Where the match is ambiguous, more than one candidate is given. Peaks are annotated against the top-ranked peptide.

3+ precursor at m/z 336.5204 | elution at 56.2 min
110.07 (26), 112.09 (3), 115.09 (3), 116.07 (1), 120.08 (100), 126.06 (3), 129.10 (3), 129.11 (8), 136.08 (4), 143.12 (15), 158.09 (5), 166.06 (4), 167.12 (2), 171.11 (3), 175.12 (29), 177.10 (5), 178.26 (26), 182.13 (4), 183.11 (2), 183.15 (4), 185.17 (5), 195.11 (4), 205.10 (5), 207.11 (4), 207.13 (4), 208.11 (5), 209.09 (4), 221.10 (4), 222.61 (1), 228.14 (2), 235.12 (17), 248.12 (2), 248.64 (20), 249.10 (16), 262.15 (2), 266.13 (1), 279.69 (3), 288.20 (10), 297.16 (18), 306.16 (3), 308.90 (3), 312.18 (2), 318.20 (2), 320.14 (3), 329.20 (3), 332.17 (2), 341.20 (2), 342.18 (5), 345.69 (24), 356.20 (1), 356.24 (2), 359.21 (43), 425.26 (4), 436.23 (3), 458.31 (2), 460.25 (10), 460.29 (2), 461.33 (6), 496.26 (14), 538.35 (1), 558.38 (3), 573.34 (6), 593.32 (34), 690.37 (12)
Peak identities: 175.12 = y1, 262.15 = y2, 359.21 = y3, 496.26 = y4, 248.64 = y4^2, 593.32 = y5, 297.16 = y5^2, 690.37 = y6, 345.69 = y6^2, 205.10 = b2, 158.09 = y1-NH3, 341.20 = y3-H2O, 342.18 = y3-NH3, 177.10 = a2, 143.12 = internal GL-CO, 167.12 = internal PP-CO, 171.11 = internal GL, 195.11 = internal PP, 207.13 = internal PH-CO, 235.12 = internal PH, 332.17 = internal PPH, 110.07 = immonium H, 112.09 = immonium R-NH3, 120.08 = immonium F
Candidate peptides:
- FGLPPHPSR, probability 0.99
Elemental formula: C47H70N14O11
Calculated mass: 1006.5348 Da
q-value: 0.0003

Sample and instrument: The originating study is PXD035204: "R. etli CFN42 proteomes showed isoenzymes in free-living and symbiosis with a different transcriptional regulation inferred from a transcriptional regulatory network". Species sampled: Rhizobium etli CFN 42. Sample conditions: strain: CFN42; material: bacteroids from root nodules; setting: symbiosis with Phaseolus vulgaris; time: 18 days post-inoculation. Digestion was done with trypsin. Measured on LTQ (HCD).